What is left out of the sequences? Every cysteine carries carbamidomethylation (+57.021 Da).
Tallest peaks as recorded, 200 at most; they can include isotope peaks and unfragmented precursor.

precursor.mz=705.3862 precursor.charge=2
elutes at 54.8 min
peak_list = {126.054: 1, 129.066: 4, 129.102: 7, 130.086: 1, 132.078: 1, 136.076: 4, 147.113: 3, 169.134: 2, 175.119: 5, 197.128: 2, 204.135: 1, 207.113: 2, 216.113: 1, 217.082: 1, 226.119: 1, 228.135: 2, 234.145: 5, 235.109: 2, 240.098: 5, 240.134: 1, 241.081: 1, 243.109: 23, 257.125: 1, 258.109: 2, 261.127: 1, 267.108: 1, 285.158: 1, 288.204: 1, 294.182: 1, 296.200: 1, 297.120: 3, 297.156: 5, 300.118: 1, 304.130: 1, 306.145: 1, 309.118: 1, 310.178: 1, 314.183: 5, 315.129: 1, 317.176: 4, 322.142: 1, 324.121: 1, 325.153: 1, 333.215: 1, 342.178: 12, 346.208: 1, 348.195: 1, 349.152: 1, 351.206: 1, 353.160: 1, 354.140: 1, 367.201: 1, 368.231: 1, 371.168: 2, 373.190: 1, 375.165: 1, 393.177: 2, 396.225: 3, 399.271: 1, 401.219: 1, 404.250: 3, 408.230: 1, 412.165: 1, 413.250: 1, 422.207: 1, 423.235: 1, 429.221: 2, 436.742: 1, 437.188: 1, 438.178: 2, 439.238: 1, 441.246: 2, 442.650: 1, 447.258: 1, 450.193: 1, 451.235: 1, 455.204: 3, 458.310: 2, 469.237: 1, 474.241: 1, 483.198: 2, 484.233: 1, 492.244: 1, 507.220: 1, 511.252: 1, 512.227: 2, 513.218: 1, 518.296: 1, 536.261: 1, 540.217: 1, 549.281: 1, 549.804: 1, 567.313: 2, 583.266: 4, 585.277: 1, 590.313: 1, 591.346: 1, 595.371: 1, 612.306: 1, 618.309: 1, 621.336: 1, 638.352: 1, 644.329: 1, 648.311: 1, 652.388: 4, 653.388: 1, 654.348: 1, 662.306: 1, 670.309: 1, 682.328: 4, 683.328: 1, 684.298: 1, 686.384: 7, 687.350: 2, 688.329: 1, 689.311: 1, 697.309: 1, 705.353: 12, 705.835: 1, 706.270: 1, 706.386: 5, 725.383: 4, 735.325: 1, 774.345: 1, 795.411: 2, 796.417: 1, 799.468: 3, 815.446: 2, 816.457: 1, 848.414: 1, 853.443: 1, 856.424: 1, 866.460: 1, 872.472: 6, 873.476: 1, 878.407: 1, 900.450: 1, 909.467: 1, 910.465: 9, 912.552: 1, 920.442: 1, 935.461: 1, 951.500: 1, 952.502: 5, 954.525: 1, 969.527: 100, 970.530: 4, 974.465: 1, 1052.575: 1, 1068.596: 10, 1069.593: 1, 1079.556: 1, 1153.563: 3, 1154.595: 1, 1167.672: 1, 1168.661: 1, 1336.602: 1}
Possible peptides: {"GGQVVPGYGHAVLR": "high"}
Mods: none
Chemical formula: C63H100N20O17
Calculated mass: 1408.7575 Da
Precursor error: +0.2 ppm
Bond coverage: 10 of 13
From protein: Citrate synthase (g.23397, A0A1B6FW63)
Precursor neutral mass: 1408.758 Da
Residues whose order the peaks leave open: G1-Q3, A11-V12
Ions assigned:
136.08	imm Y
169.13	internal VP-CO
175.12	y1
197.13	internal VP
228.14	internal QV
243.11	b3
285.16	internal GQV
288.20	y2
296.20	internal VVP
314.18	a4
325.15	b4-NH3
342.18	b4
375.17	internal PGYG
408.23	y7 2+
413.25	a5
423.24	b5-H2O
436.74	y8 2+
441.25	b5
458.31	y4
512.23	internal PGYGH
583.27	internal PGYGHA
595.37	y5
652.39	y6
653.39	y6 isotope
815.45	y7
816.46	y7 isotope
872.47	y8
873.48	y8 isotope
952.50	y9-NH3
969.53	y9
970.53	y9 isotope
1068.60	y10
1069.59	y10 isotope
1167.67	y11

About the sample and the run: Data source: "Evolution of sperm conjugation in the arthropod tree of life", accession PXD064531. Sample details: organism: Cuerna striata; material: spermatostyles (pooled from several males); extract: SDS-PAGE gel slice, in-gel tryptic digest; fraction: gel slice 2. Peptides were generated by digestion with trypsin. Data were collected on Orbitrap Fusion Lumos.